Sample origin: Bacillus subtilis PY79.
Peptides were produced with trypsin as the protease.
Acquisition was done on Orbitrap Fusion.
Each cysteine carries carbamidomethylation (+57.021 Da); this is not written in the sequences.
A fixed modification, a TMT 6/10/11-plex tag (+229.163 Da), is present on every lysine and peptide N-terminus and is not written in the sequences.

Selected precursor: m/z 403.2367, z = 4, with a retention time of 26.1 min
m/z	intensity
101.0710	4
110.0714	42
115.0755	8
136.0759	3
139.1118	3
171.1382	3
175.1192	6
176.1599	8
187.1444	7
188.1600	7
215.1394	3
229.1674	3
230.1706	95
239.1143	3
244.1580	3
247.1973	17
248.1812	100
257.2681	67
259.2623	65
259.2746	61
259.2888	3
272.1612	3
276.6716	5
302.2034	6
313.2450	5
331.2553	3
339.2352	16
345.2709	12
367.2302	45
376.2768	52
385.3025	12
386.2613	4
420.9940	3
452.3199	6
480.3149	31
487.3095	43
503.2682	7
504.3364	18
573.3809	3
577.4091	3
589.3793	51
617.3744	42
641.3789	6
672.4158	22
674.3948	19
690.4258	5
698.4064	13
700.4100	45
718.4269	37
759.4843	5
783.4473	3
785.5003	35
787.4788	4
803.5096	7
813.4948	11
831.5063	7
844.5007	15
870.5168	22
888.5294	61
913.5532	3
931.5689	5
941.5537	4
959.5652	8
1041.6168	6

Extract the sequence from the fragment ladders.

Precursor record: m/z 403.2367 | charge 4+ | neutral mass 1608.918 Da.

b ladder from the N-terminus, baseline proton = 1.007:
b1 367.2302: +366.2229 = H with the terminal +229.16
b2 480.3149: +113.0847 = L/I
b3 617.3744: +137.0595 = H
b4 718.4269: +101.0525 = T
b5 831.5063: +113.0794 = L/I
b6 888.5294: +57.0231 = G
b7 959.5652: +71.0358 = A
Between the last b ion and the whole peptide (MH+ - H2O): 632.35 = residues left unassigned

Together the steps give HLHTLGA<gap 632.35>, with each open stretch written as its mass. Any L could be I.

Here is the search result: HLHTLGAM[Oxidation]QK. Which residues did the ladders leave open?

The gap of 632.35 is M[Oxidation]QK[TMT6plex], calculated 632.352.
Total: 1608.918 Da calculated, 1608.918 Da from the precursor.

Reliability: 0.99
Ions assigned: 101.0710 is Q immonium | 110.0714 is H immonium | 187.1444 is int(TL-CO) | 215.1394 is int(TL) | 230.1706 is tag ion | 239.1143 is int(HT) | 244.1580 is y2-NH3²⁺ | 272.1612 is int(TLG) | 339.2352 is a1 | 367.2302 is b1 | 376.2768 is y1 | 452.3199 is a2 | 480.3149 is b2 | 487.3095 is y2-NH3 | 504.3364 is y2 | 589.3793 is a3 | 617.3744 is b3 | 690.4258 is a4 | 700.4100 is b4-H2O | 718.4269 is b4 | 803.5096 is a5 | 813.4948 is b5-H2O | 831.5063 is b5 | 870.5168 is b6-H2O | 888.5294 is b6 | 931.5689 is a7 | 941.5537 is b7-H2O | 959.5652 is b7